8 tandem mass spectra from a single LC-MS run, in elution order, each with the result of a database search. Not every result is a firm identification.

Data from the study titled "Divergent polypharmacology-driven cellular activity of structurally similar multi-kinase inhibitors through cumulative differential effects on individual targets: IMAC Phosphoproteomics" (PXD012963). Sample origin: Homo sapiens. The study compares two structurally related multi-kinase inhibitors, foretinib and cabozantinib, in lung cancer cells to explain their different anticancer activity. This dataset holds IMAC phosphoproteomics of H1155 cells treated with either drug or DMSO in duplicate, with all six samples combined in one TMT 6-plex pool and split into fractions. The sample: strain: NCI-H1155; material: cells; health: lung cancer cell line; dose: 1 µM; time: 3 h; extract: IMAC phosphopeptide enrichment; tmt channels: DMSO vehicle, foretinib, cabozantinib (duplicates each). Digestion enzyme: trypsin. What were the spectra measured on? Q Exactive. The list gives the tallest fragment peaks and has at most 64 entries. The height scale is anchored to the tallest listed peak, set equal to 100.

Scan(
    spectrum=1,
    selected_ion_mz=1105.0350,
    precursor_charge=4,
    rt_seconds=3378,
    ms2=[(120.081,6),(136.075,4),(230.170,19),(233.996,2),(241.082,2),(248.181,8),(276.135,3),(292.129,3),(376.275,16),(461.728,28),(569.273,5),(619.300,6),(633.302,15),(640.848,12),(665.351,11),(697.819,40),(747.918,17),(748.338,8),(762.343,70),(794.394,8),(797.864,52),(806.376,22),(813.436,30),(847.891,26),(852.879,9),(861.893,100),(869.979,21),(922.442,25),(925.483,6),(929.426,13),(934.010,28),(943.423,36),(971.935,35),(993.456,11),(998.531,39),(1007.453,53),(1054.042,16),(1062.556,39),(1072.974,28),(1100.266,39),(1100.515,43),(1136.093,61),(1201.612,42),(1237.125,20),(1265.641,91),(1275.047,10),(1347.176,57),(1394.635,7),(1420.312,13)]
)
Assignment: [+229.1629]-ERYEDSQQEEAQYGAMFQEQLMTLK[+229.1629]EEC[+57.0215]EK[+229.1629] at M+2 (0.99)
Fragment annotation: 376.275 = y1; 665.351 = y3; 794.394 = y4; 640.848 = y6(2+); 747.918 = y8(2+); 813.436 = y9(2+); 869.979 = y10(2+); 934.010 = y11(2+); 998.531 = y12(2+); 1062.556 = y13(2+); 1136.093 = y14(2+); 1201.612 = y15(2+); 1237.125 = y16(2+); 1265.641 = y17(2+); 1347.176 = y18(2+); 922.442 = b5; 461.728 = b5(2+); 569.273 = b7(2+); 633.302 = b8(2+); 1394.635 = b9; 697.819 = b9(2+); 762.343 = b10(2+); 797.864 = b11(2+); 861.893 = b12(2+); 943.423 = b13(2+); 971.935 = b14(2+); 1007.453 = b15(2+); 1072.974 = b16(2+); 1275.047 = b19(2+); 1054.042 = y13-NH3(2+); 852.879 = b12-H2O(2+); 1100.266 = precursor-NH3(4+); 276.135 = int(FQ); 292.129 = int(QY); 120.081 = imm(F); 136.075 = imm(Y); 230.170 = intact tag; 1100.515 = precursor-NH3(4+) isotope

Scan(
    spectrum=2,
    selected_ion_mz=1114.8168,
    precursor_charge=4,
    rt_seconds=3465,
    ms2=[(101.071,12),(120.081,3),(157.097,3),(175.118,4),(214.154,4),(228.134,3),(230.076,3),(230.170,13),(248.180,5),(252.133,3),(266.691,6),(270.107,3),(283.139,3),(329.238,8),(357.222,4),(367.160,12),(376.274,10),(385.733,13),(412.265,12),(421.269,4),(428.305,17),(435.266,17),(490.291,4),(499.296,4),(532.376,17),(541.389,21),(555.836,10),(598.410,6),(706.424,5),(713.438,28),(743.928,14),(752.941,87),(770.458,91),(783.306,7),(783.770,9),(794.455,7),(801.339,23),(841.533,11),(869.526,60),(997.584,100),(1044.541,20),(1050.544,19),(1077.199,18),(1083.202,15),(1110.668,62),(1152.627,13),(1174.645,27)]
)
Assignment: [+229.1629]-VVLGDGVQLPPGDYSTT[+79.9663]PGGTLFSTT[+79.9663]PGGTRIIYDRK[+229.1629] at M+2 (0.40) / [+229.1629]-VVLGDGVQLPPGDYS[+79.9663]TTPGGTLFSTT[+79.9663]PGGTRIIYDRK[+229.1629] at M+2 (0.15) / [+229.1629]-VVLGDGVQLPPGDY[+79.9663]STTPGGTLFSTT[+79.9663]PGGTRIIYDRK[+229.1629] at M+2 (0.05) / [+229.1629]-VVLGDGVQLPPGDYST[+79.9663]TPGGTLFSTT[+79.9663]PGGTRIIYDRK[+229.1629] at M+2 (0.05)
The fragments leave the site open.
Fragment annotation for the first candidate: 376.274 = y1; 532.376 = y2; 266.691 = y2(2+); 752.941 = y11(2+); 329.238 = b1; 428.305 = b2; 541.389 = b3; 598.410 = b4; 713.438 = b5; 770.458 = b6; 869.526 = b7; 997.584 = b8; 1110.668 = b9; 794.455 = y12-H3PO4(2+); 1174.645 = y20-H3PO4(2+); 841.533 = a7; 157.097 = int(GV); 228.134 = int(VQ); 230.076 = int(GDG); 252.133 = int(PPG); 270.107 = int(PGD); 367.160 = int(PPGD); 101.071 = imm(Q); 120.081 = imm(F); 230.170 = intact tag

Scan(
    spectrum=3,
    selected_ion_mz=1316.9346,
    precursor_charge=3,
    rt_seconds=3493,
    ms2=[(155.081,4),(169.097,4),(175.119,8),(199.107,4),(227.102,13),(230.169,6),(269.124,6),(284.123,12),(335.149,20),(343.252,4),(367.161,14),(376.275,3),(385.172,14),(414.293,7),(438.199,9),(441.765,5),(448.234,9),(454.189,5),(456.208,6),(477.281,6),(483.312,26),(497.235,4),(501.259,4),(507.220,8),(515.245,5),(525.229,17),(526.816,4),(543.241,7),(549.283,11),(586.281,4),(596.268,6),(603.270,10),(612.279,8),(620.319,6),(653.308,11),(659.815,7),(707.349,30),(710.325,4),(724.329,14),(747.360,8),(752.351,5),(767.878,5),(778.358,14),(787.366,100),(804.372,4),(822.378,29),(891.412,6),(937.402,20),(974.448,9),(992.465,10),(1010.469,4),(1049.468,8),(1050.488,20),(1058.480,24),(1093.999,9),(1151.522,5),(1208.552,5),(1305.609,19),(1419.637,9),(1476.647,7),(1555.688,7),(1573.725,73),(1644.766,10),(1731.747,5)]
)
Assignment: [+229.1629]-LAS[+79.9663]PS[+79.9663]GSTSSGLEVVAPEGTSAPGGGPGTLDDSATIC[+57.0215]R at M+1 (0.80) / [+229.1629]-LAS[+79.9663]PSGS[+79.9663]TSSGLEVVAPEGTSAPGGGPGTLDDSATIC[+57.0215]R at M+1 (0.10)
The fragments leave the site open.
Fragment annotation for the first candidate: 175.119 = y1; 335.149 = y2; 448.234 = y3; 549.283 = y4; 620.319 = y5; 707.349 = y6; 822.378 = y7; 937.402 = y8; 1050.488 = y9; 1151.522 = y10; 1208.552 = y11; 1305.609 = y12; 653.308 = y12(2+); 1419.637 = y14; 710.325 = y14(2+); 1573.725 = y16; 787.366 = y16(2+); 1644.766 = y17; 1058.480 = y22(2+); 1093.999 = y23(2+); 343.252 = b1; 414.293 = b2; 596.268 = y11-NH3(2+); 778.358 = y16-H2O(2+); 1049.468 = y22-H2O(2+); 483.312 = b3-H3PO4; 747.360 = b5-H3PO4; 804.372 = b6-H3PO4; 891.412 = b7-H3PO4; 992.465 = b8-H3PO4; 155.081 = int(PG); 169.097 = int(AP); 199.107 = int(PE-CO); 227.102 = int(PE); 269.124 = int(PGGG); 284.123 = int(PEG); 385.172 = int(PEGT); 543.241 = int(PEGTSA); 230.169 = intact tag

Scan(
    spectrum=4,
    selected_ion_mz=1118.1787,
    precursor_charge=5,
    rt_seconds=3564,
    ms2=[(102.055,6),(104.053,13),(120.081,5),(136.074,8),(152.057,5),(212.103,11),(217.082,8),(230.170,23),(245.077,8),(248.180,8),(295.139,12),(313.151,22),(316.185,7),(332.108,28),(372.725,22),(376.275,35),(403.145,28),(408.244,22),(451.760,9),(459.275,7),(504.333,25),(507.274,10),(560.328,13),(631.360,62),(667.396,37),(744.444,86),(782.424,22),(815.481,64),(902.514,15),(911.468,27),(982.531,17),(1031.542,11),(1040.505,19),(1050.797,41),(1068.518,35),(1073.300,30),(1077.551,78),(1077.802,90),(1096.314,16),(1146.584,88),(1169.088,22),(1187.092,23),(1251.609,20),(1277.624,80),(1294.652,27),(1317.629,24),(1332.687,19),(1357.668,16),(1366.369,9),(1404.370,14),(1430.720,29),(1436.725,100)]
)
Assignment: [+229.1629]-TQTAIASEDMPNTLTEAEK[+229.1629]LLTQHENIK[+229.1629]NEIDNYEEDYQK[+229.1629] at M+3 (0.65) / [+229.1629]-TQTAIASEDMPN[+0.9840]TLTEAEK[+229.1629]LLTQHENIK[+229.1629]NEIDNYEEDYQK[+229.1629] at M+2 (0.10) / [+229.1629]-TQTAIASEDMPNTLTEAEK[+229.1629]LLTQHEN[+0.9840]IK[+229.1629]NEIDNYEEDYQK[+229.1629] at M+2 (0.05) / [+229.1629]-TQTAIASEDMPNTLTEAEK[+229.1629]LLTQHENIK[+229.1629]N[+0.9840]EIDNYEEDYQK[+229.1629] at M+2 (0.05)
The extra dalton could be deamidation or an isotope peak.
Fragment annotation for the first candidate: 376.275 = y1; 504.333 = y2; 667.396 = y3; 782.424 = y4; 911.468 = y5; 1040.505 = y6; 1187.092 = y15(2+); 459.275 = b2; 560.328 = b3; 631.360 = b4; 744.444 = b5; 815.481 = b6; 902.514 = b7; 1146.584 = b9; 1277.624 = b10; 212.103 = int(PN); 217.082 = int(SE); 245.077 = int(ED); 295.139 = int(PNT-H2O); 313.151 = int(PNT); 316.185 = int(TLT); 332.108 = int(SED); 403.145 = int(ASED); 102.055 = imm(E); 104.053 = imm(M); 136.074 = imm(Y); 230.170 = intact tag

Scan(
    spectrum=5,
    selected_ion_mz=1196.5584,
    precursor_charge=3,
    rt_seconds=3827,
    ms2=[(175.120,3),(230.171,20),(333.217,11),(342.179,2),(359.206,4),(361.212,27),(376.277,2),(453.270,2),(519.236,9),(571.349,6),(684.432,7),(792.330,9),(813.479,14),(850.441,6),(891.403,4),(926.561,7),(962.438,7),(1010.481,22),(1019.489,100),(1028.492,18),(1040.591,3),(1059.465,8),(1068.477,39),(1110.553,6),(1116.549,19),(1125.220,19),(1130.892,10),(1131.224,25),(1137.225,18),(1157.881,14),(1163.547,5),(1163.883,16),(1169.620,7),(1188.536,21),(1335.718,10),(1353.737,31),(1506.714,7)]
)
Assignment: [+229.1629]-MPLLELGGETT[+79.9663]PPLSTERS[+79.9663]PEAVGSEC[+57.0215]PSR at M+1 (0.80) / [+229.1629]-MPLLELGGETT[+79.9663]PPLS[+79.9663]TERSPEAVGSEC[+57.0215]PSR at M+1 (0.10)
The fragments leave the site open.
Fragment annotation for the first candidate: 175.120 = y1; 359.206 = y3; 519.236 = y4; 792.330 = y7; 891.403 = y8; 962.438 = y9; 1188.536 = y11; 1068.477 = y19(2+); 361.212 = b1; 571.349 = b3; 684.432 = b4; 813.479 = b5; 926.561 = b6; 342.179 = y3-NH3; 1019.489 = y19-H3PO4(2+); 1059.465 = y19-H2O(2+); 1353.737 = b11-H3PO4; 333.217 = a1; 453.270 = int(PLLE); 230.171 = intact tag

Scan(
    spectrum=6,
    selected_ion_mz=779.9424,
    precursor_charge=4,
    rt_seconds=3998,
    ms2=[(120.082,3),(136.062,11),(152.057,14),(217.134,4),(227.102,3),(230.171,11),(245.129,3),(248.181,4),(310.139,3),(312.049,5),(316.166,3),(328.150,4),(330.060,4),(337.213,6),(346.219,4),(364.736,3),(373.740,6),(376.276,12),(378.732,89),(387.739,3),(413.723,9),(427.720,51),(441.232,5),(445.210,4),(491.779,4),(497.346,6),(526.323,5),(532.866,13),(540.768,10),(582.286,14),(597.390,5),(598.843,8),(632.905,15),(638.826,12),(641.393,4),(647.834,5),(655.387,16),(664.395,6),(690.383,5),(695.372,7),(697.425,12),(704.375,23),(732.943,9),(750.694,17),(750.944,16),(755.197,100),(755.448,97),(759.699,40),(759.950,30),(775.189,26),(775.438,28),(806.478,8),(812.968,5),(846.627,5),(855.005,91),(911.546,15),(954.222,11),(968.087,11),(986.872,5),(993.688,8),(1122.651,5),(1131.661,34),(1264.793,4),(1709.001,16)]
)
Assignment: [+229.1629]-SLSRT[+79.9663]PETLLPFAEAEAFLK[+229.1629]K[+229.1629] at M+1 (0.95)
Fragment annotation: 376.276 = y1; 993.688 = y4; 497.346 = y4(2+); 532.866 = y5(2+); 597.390 = y6(2+); 1264.793 = y7; 632.905 = y7(2+); 697.425 = y8(2+); 732.943 = y9(2+); 806.478 = y10(2+); 1709.001 = y11; 855.005 = y11(2+); 911.546 = y12(2+); 968.087 = y13(2+); 1131.661 = y16(2+); 337.213 = b4(2+); 427.720 = b5(2+); 540.768 = b7(2+); 647.834 = b9(2+); 704.375 = b10(2+); 1122.651 = y16-H2O(2+); 378.732 = b5-H3PO4(2+); 491.779 = b7-H3PO4(2+); 582.286 = b8-H2O(2+); 598.843 = b9-H3PO4(2+); 638.826 = b9-H2O(2+); 655.387 = b10-H3PO4(2+); 695.372 = b10-H2O(2+); 812.968 = b13-H3PO4(2+); 755.197 = precursor-H3PO4(4+); 775.189 = precursor-H2O(4+); 775.438 = precursor-NH3(4+); 217.134 = int(PF-CO); 227.102 = int(PE); 245.129 = int(PF); 310.139 = int(PET-H2O); 316.166 = int(PFA); 328.150 = int(PET); 441.232 = int(PETL); 445.210 = int(PFAE); 120.082 = imm(F); 230.171 = intact tag; 755.448 = precursor-H3PO4(4+) isotope

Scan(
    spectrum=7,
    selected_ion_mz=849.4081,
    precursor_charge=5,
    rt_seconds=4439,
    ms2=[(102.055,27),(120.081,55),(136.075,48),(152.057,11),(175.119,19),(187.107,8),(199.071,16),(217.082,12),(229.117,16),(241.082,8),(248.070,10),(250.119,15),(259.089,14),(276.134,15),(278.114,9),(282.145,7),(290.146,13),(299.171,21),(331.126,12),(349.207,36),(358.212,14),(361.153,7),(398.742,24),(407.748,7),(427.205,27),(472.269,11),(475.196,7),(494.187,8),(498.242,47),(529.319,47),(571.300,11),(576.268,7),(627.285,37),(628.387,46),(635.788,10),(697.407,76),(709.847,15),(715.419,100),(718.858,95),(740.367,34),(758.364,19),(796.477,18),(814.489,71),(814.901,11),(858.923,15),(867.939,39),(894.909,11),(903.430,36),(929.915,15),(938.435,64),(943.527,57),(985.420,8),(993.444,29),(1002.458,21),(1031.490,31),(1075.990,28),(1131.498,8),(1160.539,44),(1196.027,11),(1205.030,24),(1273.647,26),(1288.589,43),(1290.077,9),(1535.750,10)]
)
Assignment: [+229.1629]-LGEVSVESENYVQAVEEFQSC[+57.0215]LNLQEQYLEAHDR at M+1 (0.98)
Fragment annotation: 175.119 = y1; 290.146 = y2; 427.205 = y3; 498.242 = y4; 627.285 = y5; 740.367 = y6; 903.430 = y7; 1031.490 = y8; 1160.539 = y9; 1288.589 = y10; 758.364 = y12(2+); 814.901 = y13(2+); 938.435 = y15(2+); 1002.458 = y16(2+); 1075.990 = y17(2+); 1205.030 = y19(2+); 529.319 = b3; 628.387 = b4; 715.419 = b5; 814.489 = b6; 943.527 = b7; 1273.647 = b10; 635.788 = y10-H2O(2+); 929.915 = y15-NH3(2+); 1196.027 = y19-H2O(2+); 697.407 = b5-H2O; 796.477 = b6-H2O; 187.107 = int(VS); 199.071 = int(ES-H2O); 217.082 = int(ES); 229.117 = int(EV); 248.070 = int(SC[+57.0215]); 250.119 = int(NY-CO); 276.134 = int(FQ); 278.114 = int(NY); 299.171 = int(VQA); 331.126 = int(SEN); 361.153 = int(SC[+57.0215]L); 475.196 = int(SC[+57.0215]LN); 494.187 = int(SENY); 102.055 = imm(E); 120.081 = imm(F); 136.075 = imm(Y)

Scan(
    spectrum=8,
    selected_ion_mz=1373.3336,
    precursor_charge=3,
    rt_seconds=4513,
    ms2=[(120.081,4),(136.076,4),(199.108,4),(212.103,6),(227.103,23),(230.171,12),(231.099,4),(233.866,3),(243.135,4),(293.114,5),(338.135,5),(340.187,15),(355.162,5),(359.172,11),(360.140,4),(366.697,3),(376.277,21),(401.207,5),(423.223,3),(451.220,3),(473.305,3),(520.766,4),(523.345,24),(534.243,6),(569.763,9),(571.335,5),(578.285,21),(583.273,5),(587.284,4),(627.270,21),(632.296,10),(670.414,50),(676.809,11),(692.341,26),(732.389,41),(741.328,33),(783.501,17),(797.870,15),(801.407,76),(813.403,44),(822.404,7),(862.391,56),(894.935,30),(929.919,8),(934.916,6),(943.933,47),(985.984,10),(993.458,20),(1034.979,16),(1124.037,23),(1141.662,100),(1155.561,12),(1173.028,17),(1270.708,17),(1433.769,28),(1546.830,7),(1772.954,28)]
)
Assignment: [+229.1629]-SRGSDS[+79.9663]PAADVEIEYVTEEPEIYEPNFIFFK[+229.1629] at M+1 (0.98)
Fragment annotation: 376.277 = y1; 523.345 = y2; 670.414 = y3; 783.501 = y4; 1141.662 = y7; 571.335 = y7(2+); 1270.708 = y8; 1433.769 = y9; 1772.954 = y12; 473.305 = b2; 732.389 = b5; 366.697 = b5(2+); 534.243 = b8(2+); 569.763 = b9(2+); 627.270 = b10(2+); 676.809 = b11(2+); 741.328 = b12(2+); 797.870 = b13(2+); 862.391 = b14(2+); 943.933 = b15(2+); 993.458 = b16(2+); 1173.028 = b19(2+); 801.407 = b6-H3PO4; 401.207 = b6-H3PO4(2+); 520.766 = b9-H3PO4(2+); 1155.561 = b10-H3PO4; 578.285 = b10-H3PO4(2+); 692.341 = b12-H3PO4(2+); 813.403 = b14-H3PO4(2+); 894.935 = b15-H3PO4(2+); 934.916 = b15-H2O(2+); 1034.979 = b17-H2O(2+); 1124.037 = b19-H3PO4(2+); 199.108 = int(EP-CO); 212.103 = int(PN); 227.103 = int(EP); 231.099 = int(TE); 243.135 = int(EI); 293.114 = int(EY); 340.187 = int(PEI); 355.162 = int(PAAD); 359.172 = int(PNF); 360.140 = int(TEE); 583.273 = int(PAADVE); 632.296 = int(PEIYE); 120.081 = imm(F); 136.076 = imm(Y); 230.171 = intact tag